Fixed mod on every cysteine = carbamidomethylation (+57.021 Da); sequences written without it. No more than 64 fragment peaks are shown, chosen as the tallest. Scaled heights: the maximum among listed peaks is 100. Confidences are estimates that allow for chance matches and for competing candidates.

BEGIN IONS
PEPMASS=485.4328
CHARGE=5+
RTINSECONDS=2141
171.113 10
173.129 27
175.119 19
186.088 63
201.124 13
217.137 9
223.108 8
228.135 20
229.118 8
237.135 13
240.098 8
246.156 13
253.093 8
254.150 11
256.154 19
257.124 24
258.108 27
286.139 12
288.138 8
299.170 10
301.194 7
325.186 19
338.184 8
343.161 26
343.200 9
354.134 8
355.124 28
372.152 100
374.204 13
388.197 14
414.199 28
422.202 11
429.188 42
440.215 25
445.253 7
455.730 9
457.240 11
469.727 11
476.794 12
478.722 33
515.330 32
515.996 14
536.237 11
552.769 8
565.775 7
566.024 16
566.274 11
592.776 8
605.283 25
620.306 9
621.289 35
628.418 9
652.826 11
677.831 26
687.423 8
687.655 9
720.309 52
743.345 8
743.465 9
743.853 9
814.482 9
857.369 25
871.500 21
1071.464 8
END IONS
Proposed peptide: YSLHNVSHMLGLDVHDCAQAR - 99%
Calculated monoisotopic mass: 2422.1270 Da
Share of listed intensity explained: 33%
Backbone bonds with an ion: 12 of 20
Precursor neutral mass: 2422.128 Da
Identified fragments: 175.119 [y1] | 223.108 [a2] | 246.156 [y2] | 286.139 [internal-GLD] | 338.184 [internal-SLH] | 429.188 [y7++] | 445.253 [y4] | 469.727 [b8++] | 478.722 [y8++] | 536.237 [y9++] | 592.776 [y10++] | 605.283 [y5] | 620.306 [b11++] | 621.289 [y11++] | 677.831 [y12++] | 720.309 [y6] | 743.345 [y13++] | 743.853 [y13++ M+1] | 857.369 [y7] | 1071.464 [y9]
Probably mixed in: VGADLGALVR/2 at m/z 485.79, with 228.135 [b3] | 343.161 [b4] | 515.330 [y5] | 628.418 [y6] | 814.482 [y8] | 871.500 [y9]

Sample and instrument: The sample was taken from Myxococcus xanthus DK 1622. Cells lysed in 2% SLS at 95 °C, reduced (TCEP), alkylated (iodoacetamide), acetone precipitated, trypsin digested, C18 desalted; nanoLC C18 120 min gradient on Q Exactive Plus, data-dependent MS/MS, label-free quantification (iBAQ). The protease here was trypsin.